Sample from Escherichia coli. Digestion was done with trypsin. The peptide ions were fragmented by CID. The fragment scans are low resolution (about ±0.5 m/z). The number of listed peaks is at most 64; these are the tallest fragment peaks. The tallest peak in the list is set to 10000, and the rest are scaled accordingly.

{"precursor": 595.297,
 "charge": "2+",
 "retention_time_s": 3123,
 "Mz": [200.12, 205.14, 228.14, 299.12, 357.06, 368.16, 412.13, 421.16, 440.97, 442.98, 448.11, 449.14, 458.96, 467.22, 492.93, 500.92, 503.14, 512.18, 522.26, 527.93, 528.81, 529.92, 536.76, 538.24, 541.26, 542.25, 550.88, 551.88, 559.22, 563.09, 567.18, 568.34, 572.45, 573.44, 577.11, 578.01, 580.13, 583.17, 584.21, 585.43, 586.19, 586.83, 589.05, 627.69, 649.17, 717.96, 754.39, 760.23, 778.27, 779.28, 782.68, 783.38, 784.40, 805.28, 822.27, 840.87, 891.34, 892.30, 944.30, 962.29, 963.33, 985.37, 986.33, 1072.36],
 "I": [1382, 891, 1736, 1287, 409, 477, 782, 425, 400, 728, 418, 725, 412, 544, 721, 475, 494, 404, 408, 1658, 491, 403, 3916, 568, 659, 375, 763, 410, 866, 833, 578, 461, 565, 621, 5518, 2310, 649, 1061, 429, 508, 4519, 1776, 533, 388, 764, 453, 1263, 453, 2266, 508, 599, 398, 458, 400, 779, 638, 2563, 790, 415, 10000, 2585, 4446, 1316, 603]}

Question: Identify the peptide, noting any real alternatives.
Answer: NIAIEHSGYSV
ID confidence: firm, 99%
Alternatives: n/a

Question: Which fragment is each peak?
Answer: 200.12: a2, 205.14: y2, 228.14: b2, 299.12: b3, 368.16: y3, 412.13: b4, 512.18: y5, 536.76: b10++, 538.24: y10++, 541.26: b5, 586.19: p-H2O++, 649.17: y6, 760.23: y7-H2O, 778.27: y7, 779.28: y7 iso1, 805.28: b8-NH3, 822.27: b8, 891.34: y8, 892.30: y8 iso1, 944.30: y9-H2O, 962.29: y9, 963.33: y9 iso1, 985.37: b9, 986.33: b9 iso1, 1072.36: b10

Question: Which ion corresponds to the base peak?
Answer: mz=962.29; ion=y9; description=the last 9 residues (AIEHSGYSV), charge 1+

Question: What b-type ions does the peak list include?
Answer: b2, b3, b4, b5, b8, b9 and b10.

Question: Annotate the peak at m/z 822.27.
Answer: The signal at m/z 822.27 corresponds to b8, namely the first 8 residues (NIAIEHSG), charge 1+.

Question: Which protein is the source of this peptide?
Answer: ATP synthase subunit beta (atpD, P0ABB6), residues 166 to 176.